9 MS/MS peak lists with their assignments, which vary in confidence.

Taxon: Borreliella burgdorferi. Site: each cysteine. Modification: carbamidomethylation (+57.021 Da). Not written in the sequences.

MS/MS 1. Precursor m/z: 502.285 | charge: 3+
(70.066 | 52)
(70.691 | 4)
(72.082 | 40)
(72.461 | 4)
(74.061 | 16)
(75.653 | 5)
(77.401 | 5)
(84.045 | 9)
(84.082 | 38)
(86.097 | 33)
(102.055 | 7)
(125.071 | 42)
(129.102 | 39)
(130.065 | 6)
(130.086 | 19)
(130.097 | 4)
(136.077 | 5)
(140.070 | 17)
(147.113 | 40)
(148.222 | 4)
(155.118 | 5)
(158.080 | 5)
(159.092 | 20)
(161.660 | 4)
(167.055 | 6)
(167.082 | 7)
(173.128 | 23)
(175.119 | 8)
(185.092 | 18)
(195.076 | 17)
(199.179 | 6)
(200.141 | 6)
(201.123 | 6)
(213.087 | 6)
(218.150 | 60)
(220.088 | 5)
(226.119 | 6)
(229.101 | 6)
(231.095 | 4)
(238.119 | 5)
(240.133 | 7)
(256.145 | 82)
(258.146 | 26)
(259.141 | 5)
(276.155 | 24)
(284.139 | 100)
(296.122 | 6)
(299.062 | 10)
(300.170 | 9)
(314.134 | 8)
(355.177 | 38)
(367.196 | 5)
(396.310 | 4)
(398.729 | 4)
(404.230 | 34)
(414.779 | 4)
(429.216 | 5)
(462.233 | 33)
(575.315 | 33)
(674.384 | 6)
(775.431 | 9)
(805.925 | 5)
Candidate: no peptide assigned

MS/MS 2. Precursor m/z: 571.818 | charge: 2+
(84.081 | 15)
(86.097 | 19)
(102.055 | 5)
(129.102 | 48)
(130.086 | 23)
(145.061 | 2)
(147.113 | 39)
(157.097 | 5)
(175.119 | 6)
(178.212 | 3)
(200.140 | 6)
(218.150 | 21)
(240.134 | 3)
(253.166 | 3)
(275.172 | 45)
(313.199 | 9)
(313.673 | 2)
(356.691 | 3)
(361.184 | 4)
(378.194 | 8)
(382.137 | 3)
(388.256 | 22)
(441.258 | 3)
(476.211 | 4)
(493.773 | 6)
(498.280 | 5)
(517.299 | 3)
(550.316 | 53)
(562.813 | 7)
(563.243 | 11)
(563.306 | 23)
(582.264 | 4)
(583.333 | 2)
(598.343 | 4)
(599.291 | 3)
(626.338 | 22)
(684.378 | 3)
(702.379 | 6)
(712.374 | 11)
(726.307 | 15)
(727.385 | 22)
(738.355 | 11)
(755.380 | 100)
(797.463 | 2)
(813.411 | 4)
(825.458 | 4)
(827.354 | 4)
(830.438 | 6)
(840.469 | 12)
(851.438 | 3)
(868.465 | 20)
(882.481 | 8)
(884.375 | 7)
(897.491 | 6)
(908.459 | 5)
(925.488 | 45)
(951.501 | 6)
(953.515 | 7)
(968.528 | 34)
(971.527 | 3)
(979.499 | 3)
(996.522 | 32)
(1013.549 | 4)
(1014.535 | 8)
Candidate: unassigned

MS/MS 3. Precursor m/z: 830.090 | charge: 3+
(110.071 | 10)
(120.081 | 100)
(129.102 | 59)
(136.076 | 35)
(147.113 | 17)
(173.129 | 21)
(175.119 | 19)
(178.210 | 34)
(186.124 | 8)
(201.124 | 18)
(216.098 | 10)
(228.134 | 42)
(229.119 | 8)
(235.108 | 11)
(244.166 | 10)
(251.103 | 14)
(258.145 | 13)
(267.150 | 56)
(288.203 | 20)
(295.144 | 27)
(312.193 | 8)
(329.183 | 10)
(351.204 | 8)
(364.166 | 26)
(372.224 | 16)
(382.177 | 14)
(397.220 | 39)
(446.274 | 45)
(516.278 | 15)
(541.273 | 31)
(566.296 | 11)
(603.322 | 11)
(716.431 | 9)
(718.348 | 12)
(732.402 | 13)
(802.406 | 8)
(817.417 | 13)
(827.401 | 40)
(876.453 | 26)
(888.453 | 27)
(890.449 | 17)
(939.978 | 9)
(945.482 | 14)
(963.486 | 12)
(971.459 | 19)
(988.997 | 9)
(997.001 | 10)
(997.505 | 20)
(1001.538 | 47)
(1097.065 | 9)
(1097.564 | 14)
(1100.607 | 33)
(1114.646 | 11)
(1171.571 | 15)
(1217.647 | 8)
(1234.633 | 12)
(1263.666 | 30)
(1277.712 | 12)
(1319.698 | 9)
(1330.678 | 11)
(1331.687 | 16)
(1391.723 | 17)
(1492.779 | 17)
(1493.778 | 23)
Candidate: no reliable match

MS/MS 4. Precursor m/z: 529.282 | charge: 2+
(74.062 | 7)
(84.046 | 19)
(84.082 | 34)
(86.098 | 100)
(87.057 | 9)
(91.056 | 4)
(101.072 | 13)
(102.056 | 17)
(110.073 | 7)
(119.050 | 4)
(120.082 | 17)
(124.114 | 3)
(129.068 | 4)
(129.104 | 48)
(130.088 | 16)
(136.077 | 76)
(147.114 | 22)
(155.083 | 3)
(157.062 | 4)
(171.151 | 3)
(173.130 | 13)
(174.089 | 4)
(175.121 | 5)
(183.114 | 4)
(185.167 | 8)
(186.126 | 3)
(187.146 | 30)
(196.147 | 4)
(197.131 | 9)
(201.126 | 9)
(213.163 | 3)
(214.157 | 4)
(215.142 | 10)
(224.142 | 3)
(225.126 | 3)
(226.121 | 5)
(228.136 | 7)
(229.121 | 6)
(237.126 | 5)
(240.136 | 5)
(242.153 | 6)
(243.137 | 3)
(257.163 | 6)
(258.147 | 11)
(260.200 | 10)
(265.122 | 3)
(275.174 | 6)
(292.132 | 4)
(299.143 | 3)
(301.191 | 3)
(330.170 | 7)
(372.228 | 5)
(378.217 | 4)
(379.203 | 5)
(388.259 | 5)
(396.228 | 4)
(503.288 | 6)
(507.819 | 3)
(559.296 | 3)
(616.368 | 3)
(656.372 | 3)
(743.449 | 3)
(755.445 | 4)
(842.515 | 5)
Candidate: none found

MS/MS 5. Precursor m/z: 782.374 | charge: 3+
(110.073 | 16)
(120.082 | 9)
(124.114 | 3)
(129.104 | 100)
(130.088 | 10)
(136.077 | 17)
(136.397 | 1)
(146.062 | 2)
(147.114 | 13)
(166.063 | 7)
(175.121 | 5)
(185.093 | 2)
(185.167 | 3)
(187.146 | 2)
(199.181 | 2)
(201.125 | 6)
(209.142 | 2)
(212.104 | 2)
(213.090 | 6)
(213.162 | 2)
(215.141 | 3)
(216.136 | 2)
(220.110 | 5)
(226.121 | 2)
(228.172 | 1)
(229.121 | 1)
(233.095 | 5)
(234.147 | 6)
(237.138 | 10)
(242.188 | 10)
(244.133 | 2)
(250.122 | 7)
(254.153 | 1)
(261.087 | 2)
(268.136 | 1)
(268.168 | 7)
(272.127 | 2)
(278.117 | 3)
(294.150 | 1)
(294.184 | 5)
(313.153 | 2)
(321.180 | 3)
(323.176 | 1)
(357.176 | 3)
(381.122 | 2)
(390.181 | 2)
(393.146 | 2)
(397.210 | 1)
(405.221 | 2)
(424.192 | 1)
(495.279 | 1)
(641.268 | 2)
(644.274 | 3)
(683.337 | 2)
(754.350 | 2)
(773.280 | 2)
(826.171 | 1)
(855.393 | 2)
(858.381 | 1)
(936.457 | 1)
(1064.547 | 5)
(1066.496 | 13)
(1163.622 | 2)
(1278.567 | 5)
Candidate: unidentified

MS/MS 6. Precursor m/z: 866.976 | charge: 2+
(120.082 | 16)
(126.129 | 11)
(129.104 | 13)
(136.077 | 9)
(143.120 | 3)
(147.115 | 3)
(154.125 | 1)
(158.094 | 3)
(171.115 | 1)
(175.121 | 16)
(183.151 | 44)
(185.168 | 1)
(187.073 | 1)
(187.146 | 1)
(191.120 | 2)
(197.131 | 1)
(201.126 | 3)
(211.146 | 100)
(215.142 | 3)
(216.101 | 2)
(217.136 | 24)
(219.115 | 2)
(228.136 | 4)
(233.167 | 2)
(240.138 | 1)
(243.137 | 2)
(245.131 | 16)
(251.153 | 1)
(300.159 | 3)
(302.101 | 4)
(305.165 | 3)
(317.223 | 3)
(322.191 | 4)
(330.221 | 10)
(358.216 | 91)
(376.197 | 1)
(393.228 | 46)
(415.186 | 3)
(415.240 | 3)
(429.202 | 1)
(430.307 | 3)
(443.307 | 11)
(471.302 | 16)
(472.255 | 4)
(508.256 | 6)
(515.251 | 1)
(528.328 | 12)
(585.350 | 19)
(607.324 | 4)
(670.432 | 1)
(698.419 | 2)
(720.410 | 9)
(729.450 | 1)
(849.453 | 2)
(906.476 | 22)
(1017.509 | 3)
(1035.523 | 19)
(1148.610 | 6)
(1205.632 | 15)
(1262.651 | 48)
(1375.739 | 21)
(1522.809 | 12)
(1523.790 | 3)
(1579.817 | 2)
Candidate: not identified

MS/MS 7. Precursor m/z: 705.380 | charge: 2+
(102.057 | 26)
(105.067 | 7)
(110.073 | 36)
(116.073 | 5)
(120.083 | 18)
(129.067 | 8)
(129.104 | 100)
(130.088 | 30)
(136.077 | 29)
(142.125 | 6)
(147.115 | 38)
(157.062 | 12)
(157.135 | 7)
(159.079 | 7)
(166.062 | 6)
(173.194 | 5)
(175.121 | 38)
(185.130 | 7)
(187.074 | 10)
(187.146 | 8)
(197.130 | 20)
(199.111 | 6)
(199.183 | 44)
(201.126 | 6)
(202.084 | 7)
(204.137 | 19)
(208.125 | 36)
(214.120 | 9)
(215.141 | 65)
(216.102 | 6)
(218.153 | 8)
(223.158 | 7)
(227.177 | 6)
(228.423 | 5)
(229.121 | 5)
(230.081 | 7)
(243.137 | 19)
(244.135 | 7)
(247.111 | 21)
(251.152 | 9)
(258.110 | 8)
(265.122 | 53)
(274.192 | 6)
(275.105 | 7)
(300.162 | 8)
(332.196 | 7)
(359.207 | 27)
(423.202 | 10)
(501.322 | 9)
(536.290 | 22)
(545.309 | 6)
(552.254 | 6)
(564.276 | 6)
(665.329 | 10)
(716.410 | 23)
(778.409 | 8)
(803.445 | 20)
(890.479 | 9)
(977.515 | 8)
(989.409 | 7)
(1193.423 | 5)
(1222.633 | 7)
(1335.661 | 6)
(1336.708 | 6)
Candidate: [Acetyl]-GFSTVLRSSTQGK
Chance of being right: 0.95
Mods: acetylation on the N-terminus | Calculated mass: 1408.7310 Da | Bond coverage: 7 of 12 | Residues whose order the peaks leave open: G1-F2, S3-R7
What each peak is:
y1-H2O 129.104
y1 147.115
y1-NH3 130.088
b2 247.111
b7 803.445
y2 204.137
immonium F 120.083
b8 890.479
b9 977.515
y3 332.196

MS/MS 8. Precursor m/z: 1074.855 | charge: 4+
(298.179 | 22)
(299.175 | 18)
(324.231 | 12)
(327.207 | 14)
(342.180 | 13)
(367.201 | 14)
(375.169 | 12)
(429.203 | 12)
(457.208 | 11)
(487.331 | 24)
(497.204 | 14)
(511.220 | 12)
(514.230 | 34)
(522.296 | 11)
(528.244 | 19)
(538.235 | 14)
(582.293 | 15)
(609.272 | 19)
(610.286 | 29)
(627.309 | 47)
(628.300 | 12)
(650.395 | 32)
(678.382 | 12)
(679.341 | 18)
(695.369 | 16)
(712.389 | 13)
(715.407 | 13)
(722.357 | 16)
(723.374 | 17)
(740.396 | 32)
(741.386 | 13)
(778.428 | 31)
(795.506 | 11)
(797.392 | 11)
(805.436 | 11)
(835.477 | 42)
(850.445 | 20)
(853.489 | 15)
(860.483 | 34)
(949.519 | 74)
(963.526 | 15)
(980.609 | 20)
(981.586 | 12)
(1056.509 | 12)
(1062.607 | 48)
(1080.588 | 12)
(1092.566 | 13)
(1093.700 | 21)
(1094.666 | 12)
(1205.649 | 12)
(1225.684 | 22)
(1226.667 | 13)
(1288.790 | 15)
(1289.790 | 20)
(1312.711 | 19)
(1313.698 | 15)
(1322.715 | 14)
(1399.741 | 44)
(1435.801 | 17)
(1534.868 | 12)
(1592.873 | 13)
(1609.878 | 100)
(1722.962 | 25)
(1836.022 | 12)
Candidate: no peptide assigned

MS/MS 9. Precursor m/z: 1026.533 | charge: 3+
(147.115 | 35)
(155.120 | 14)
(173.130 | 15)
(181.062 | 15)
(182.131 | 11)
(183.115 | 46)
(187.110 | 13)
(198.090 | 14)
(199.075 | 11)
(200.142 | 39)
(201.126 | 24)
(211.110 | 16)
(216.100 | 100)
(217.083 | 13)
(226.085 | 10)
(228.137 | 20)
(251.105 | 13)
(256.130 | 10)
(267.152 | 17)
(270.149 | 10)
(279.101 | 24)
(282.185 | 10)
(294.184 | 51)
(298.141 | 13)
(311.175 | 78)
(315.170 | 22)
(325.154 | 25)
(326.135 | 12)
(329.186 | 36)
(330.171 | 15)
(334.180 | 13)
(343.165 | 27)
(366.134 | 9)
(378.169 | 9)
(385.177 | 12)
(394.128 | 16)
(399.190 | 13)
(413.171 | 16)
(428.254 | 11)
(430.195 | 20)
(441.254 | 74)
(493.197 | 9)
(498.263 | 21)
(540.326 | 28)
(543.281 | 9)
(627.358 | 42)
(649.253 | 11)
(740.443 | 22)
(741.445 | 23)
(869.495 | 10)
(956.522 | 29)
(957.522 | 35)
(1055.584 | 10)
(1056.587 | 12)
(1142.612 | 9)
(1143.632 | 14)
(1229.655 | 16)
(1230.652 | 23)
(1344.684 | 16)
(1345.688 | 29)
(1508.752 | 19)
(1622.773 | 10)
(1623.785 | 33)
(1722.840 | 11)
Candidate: [Acetyl]-LTISNELSKISQVDYDSSVSELSVFFK
Chance of being right: 0.99
Mods: acetylation on the N-terminus | Calculated mass: 3076.5492 Da | Bond coverage: 13 of 26 | Residues whose order the peaks leave open: L1-V13, D14-Y15
What each peak is:
internal ISQ-H2O 311.175
y3 441.254
y2 294.184
y5 627.358
internal ISQ 329.186
y1 147.115
y24-H2O 2+ 1345.688
y8 956.522
y4 540.326
internal QVD 343.165
y11 isotope 1230.652
internal ISN 315.170
y6 740.443
internal SQVD 430.195
y12 1344.684
internal DYD 394.128
y11 1229.655
internal ELS 330.171
internal SVF 334.180
y9 isotope 1056.587
internal ISQV 428.254
y14 1622.773
y7 869.495
y9 1055.584
internal VDY 378.169
internal YDS 366.134
y10 1142.612
internal VDYD 493.197